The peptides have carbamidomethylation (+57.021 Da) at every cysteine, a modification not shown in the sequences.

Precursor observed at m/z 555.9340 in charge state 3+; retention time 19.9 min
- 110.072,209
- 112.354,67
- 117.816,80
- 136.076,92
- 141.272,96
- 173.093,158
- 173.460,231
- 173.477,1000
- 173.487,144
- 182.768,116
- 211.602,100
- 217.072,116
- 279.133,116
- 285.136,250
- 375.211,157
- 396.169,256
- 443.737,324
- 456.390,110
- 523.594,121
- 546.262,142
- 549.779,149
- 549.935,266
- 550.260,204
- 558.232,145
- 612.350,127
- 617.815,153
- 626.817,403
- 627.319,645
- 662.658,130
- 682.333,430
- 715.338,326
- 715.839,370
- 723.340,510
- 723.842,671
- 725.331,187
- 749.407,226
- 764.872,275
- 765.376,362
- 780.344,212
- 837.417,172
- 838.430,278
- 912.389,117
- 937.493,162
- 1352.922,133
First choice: HFEPGPDHHDRPPK (confident)
PTMs: none
Calculated monoisotopic mass: 1664.7808 Da
Precursor mass error: -0.4 ppm
Matched intensity: 38%
Bonds covered: 7 of 13
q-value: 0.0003
From protein: Carboxypeptidase (cpy1, B6JZ44)
Location: 208-221
Species: Schizosaccharomyces japonicus
Measured neutral mass: 1664.780 Da
Fragment annotation:
immonium H 110.07
b2+ 285.14
y6++ 375.21
b3-H2O+ 396.17
y7++ 443.74
y9++ 549.78
precursor-H2O+++ 549.94
precursor-NH3+++ 550.26
y5+ 612.35
y11-H2O++ 617.82
y11++ 626.82
y12-H2O++ 682.33
y6+ 749.41
y13++ 764.87
y13++ isotope 765.38
b7+ 780.34

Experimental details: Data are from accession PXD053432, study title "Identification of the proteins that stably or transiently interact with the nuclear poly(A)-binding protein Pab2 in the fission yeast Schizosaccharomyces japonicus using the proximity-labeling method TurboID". Source organism: Schizosaccharomyces japonicus. Protein cleavage by trypsin. The peptide ions were fragmented by HCD; the mass spectrometer was Orbitrap Fusion.